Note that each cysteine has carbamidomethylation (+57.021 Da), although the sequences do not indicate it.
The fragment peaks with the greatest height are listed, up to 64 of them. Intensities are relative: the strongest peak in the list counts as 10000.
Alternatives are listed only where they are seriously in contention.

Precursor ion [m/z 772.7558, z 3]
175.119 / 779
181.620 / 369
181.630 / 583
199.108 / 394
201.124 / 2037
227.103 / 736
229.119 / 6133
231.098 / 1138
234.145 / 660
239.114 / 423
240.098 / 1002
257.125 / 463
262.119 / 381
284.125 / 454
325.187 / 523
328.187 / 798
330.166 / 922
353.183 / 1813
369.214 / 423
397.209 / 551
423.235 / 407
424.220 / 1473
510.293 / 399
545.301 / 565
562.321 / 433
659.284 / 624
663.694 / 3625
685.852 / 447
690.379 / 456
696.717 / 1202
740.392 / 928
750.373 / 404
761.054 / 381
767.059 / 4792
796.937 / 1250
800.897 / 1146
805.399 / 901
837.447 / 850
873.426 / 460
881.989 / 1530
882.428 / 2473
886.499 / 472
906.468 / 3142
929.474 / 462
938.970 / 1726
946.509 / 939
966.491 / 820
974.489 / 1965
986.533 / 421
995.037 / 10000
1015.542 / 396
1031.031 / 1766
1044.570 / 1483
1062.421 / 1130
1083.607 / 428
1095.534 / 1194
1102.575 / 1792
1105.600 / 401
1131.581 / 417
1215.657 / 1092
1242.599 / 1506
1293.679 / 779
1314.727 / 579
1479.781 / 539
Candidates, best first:
1) VEVPEGILSVTSAKPGISETFR (very high, 99%)
Elemental formula: C103H170N26O34 | Calculated monoisotopic mass: 2315.2373 Da | Precursor error: +3.6 ppm | Share of listed intensity explained: 51% | Bond coverage: 11 of 21 | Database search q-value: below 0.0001
Assignments:
y1+: 175.119
internal PE-CO: 199.108
a2+: 201.124
internal PE: 227.103
b2+: 229.119
internal ET: 231.098
internal PEG: 284.125
b3+: 328.187
internal ISE: 330.166
internal PEGI: 397.209
y3+: 423.235
internal PEGIL: 510.293
y19+++: 663.694
y20+++: 696.717
y14++: 740.392
y15++: 796.937
y17++: 881.989
y8+: 906.468
y18++: 946.509
y19++: 995.037
y20++: 1044.570
y10+: 1105.600
y12+: 1293.679
y14+: 1479.781
Looks chimeric with: QQLALYTEKFEEFQNTLSK (3+), giving y2+ 234.145, b2+ 257.125, y5+ 562.321, y6+ 690.379, y7+ 837.447, y8+ 966.491, y9+ 1095.534, y10+ 1242.599

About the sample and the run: Sample from Cricetulus griseus. Sample details: strain: CHO-K1GS (non-antibody producing); material: cell pellet; medium: CD FortiCHO with 4 mM L-glutamine; treatment: cycloheximide before harvest; dose: 100 µg/ml for 5 min; time: 96 h (exponential phase). The protein sample was treated with trypsin for digestion. The fragmentation method was HCD, and the measurements were made on Orbitrap Eclipse.